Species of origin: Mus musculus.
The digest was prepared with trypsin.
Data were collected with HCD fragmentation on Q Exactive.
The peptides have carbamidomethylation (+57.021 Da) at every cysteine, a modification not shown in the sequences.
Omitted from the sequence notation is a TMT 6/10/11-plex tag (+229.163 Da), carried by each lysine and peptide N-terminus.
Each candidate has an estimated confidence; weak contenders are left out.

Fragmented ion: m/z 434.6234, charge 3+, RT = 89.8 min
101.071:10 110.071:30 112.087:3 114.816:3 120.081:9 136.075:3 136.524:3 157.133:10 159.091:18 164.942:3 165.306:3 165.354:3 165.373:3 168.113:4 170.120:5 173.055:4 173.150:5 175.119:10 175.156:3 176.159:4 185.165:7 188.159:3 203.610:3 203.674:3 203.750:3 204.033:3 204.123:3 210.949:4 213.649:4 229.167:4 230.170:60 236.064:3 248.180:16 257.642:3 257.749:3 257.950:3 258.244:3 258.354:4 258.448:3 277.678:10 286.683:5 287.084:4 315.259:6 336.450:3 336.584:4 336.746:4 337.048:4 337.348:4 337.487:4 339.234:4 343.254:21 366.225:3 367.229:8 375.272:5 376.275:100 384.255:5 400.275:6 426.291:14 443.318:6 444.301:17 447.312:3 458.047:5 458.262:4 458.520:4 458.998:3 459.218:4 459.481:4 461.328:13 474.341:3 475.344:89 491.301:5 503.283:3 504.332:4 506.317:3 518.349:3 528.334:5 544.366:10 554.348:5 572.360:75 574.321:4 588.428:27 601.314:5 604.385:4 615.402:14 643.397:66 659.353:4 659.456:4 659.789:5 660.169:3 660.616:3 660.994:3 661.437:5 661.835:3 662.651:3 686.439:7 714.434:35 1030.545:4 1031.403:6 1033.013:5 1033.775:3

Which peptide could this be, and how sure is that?
LTQAAIVK, probability 0.99

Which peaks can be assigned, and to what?
376.275,y1
475.344,y2
588.428,y3
343.254,b1
444.301,b2
572.360,b3
643.397,b4
714.434,b5
426.291,b2-H2O
554.348,b3-H2O
315.259,a1
544.366,a3
615.402,a4
686.439,a5
101.071,imm Q
230.170,cleaved tag